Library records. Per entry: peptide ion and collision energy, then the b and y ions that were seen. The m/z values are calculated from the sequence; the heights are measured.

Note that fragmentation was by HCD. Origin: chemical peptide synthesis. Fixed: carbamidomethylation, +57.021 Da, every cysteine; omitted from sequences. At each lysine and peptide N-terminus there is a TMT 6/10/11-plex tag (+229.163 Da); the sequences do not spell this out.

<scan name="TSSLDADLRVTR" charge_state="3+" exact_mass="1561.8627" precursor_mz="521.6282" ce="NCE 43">
<mz_array>175.119 266.172 276.167 322.714 331.218 375.235 415.746 418.250 505.282 573.317 594.825 616.833 618.366 644.420 694.883 733.393 804.430 919.457</mz_array>
<intensity_array>16 3 5 100 6 15 12 8 18 1 1 2 5 2 1 16 2 7</intensity_array>
<assignment>"y1" "y4^2+" "y2" "y5^2+" "b1" "y3" "y7^2+" "b2" "b3" "y10^2+" "b9^2+" "y11^2+" "b4" "y5" "b11^2+" "b5" "b6" "b7"</assignment>
</scan>

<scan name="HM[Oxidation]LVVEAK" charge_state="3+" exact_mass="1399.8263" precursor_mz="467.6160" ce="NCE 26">
<mz_array>224.160 257.636 288.681 314.178 338.216 363.712 367.229 376.276 413.246 447.313 477.768 513.286 514.265 576.355 627.349 675.424 726.417 774.492 825.485</mz_array>
<intensity_array>2 40 1 100 6 77 7 26 16 56 13 2 15 76 24 84 26 9 6</intensity_array>
<assignment>"y2^2+" "b2^2+" "y3^2+" "b3^2+" "y4^2+" "b4^2+" "b1" "y1" "b5^2+" "y2" "b6^2+" "b7^2+" "b2" "y3" "b3" "y4" "b4" "y5" "b5"</assignment>
</scan>

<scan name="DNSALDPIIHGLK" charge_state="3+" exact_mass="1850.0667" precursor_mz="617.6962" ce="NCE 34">
<mz_array>342.224 345.197 376.276 398.766 455.308 459.240 489.360 503.834 546.272 546.381 561.348 617.309 653.354 681.864 683.440 730.393 738.406 796.524 845.420 909.608 942.473 1006.661 1055.557 1168.641</mz_array>
<intensity_array>77 3 24 22 2 2 16 71 5 86 1 15 7 6 55 10 2 15 100 2 4 2 21 12</intensity_array>
<assignment>"y4^2+" "b1" "y1" "y5^2+" "y6^2+" "b2" "y2" "y7^2+" "b3" "y3" "y8^2+" "b4" "b10^2+" "b11^2+" "y4" "b5" "b12^2+" "y5" "b6" "y6" "b7" "y7" "b8" "b9"</assignment>
</scan>

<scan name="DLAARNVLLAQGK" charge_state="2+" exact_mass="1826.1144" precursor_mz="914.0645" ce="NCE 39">
<mz_array>345.197 376.276 433.297 458.281 485.288 529.318 541.830 561.356 598.372 600.355 614.390 632.393 633.890 649.909 685.427 697.919 726.430 741.970 745.477 756.457 858.561 870.500 957.629 969.568 1071.672 1082.652 1195.736 1266.773 1482.932</mz_array>
<intensity_array>28 36 38 18 2 19 3 21 5 15 5 32 5 4 5 4 2 100 18 10 15 5 6 3 7 5 4 4 3</intensity_array>
<assignment>"b1" "y1" "y2" "b2" "b7^2+" "b3" "b8^2+" "y3" "b9^2+" "b4" "y9^2+" "y4" "b10^2+" "y10^2+" "y11^2+" "b11^2+" "b12^2+" "y12^2+" "y5" "b5" "y6" "b6" "y7" "b7" "y8" "b8" "b9" "b10" "y12"</assignment>
</scan>